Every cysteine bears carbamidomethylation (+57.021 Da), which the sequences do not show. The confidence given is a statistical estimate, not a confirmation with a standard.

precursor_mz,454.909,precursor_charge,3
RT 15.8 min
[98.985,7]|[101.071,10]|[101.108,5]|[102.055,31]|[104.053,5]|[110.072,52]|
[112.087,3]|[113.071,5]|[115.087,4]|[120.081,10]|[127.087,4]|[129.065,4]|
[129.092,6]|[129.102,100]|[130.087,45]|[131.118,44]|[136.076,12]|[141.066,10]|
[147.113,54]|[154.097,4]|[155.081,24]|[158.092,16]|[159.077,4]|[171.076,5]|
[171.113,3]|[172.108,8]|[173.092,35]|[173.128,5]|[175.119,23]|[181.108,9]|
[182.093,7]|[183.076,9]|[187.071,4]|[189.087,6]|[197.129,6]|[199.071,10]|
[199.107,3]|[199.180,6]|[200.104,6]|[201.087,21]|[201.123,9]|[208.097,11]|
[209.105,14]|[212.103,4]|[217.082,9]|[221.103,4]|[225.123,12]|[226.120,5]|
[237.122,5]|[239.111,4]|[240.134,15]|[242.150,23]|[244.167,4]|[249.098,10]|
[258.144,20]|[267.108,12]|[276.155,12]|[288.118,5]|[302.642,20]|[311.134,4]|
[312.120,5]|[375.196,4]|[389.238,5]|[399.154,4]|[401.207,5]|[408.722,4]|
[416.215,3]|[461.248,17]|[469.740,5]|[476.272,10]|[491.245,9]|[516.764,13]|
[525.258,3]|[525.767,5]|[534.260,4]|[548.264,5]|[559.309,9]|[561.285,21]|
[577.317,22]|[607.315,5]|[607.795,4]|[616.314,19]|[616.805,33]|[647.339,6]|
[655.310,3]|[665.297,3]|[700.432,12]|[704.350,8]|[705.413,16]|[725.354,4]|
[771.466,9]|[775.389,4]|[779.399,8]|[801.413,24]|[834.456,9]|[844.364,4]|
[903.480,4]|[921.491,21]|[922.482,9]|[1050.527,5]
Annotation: 129.102 is y1-H2O; 147.113 is y1; 130.087 is y1-NH3; 616.805 is y11-NH3++; 102.055 is E immonium; 242.150 is b2; 577.317 is y5; 921.491 is y8; 561.285 is y10++; 258.144 is y2-H2O; 616.314 is y11-H2O++; 461.248 is y8++; 705.413 is y6; 516.764 is y9-H2O++; 225.123 is b2-NH3; 276.155 is y2; 476.272 is y4; 101.071 is Q immonium; 834.456 is y7; 559.309 is y5-H2O; 1050.527 is y9; 389.238 is y3; 101.108 is K immonium; 525.767 is y9++; 288.118 is internal AES; 903.480 is y8-H2O; 408.722 is y7-H2O++
Match: LQAESEKTSLEK
Estimated confidence: 99%
Also possible: nothing close
Modified residues: none; Share of listed intensity explained: 44%; Backbone bonds with an ion: 10 of 11; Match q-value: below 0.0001; Organism: Echinococcus multilocularis; Order not shown by the fragments: L1-Q2

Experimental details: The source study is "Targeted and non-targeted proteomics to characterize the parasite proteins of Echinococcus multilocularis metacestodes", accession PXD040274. Source species: Echinococcus multilocularis. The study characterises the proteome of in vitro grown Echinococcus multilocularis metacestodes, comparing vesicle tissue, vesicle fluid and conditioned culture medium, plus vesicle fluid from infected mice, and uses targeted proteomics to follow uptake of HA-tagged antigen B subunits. Experimental condition: material: metacestode vesicle tissue; method: nanoLC C18, Q Exactive, data-dependent label-free. Protease for the digest: trypsin. Dissociation method: HCD.